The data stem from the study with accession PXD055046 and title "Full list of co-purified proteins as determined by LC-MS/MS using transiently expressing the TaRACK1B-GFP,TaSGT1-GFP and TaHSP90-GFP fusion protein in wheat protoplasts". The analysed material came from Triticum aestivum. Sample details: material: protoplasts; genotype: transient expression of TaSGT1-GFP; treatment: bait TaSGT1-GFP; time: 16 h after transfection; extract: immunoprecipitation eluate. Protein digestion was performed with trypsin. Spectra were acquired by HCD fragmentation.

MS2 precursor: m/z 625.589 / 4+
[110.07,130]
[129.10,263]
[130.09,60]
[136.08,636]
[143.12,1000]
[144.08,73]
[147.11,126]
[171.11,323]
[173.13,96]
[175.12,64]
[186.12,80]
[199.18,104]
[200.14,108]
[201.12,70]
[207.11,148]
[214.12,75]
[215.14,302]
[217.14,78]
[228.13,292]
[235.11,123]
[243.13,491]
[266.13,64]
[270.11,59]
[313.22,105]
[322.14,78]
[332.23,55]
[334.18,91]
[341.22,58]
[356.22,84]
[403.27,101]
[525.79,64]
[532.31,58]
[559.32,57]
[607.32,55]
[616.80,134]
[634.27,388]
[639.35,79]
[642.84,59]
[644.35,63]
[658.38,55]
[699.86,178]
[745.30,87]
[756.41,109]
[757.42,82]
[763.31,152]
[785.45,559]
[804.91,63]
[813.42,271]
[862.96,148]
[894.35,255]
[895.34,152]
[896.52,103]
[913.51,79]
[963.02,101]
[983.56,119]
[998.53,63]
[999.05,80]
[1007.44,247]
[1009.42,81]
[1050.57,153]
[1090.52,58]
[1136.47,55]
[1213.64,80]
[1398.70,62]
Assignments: 147.11 [y1 +K], 332.23 [y3 +GK], 403.27 [y4 +A], 532.31 [y5 +E], 785.45 [y8 +PGV], 913.51 [y9 +Q], 1050.57 [y10 +H], 525.79 [y10 2+], 1213.64 [y11 +Y], 607.32 [y11 2+], 642.84 [y12 2+ +A], 1398.70 [y13 +N], 699.86 [y13 2+], 756.41 [y14 2+ +I], 813.42 [y15 2+ +N], 862.96 [y16 2+ +V], 963.02 [y18 2+ +SL], 998.53 [y19 2+ +A], 171.11 [b2 +AV], 228.13 [b3 +G], 341.22 [b4 +I], 129.10 [y1-H2O], 130.09 [y1-NH3], 804.91 [y15-NH3 2+], 644.35 [b7-H2O], 757.42 [b8-H2O], 143.12 [a2], 200.14 [a3], 313.22 [a4], 173.13 [internal SL-CO], 186.12 [internal GK], 201.12 [internal SL], 207.11 [internal YA-CO], 214.12 [internal VN], 235.11 [internal YA], 266.13 [internal HQ], 322.14 [internal YAS], 334.18 [internal GIY], 110.07 [immonium H], 136.08 [immonium Y]
Sequence: AVGIYASLVNINAYHQPGVEAGKK (prob. 99%)
Chemical formula: C113H179N31O33
Calculated mass: 2498.3282 Da
Backbone bonds with an ion: 18 of 23
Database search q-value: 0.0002
Measured neutral mass: 2498.327 Da
Order not shown by the fragments: A1-V2, S7-L8, P17-V19, G22-K23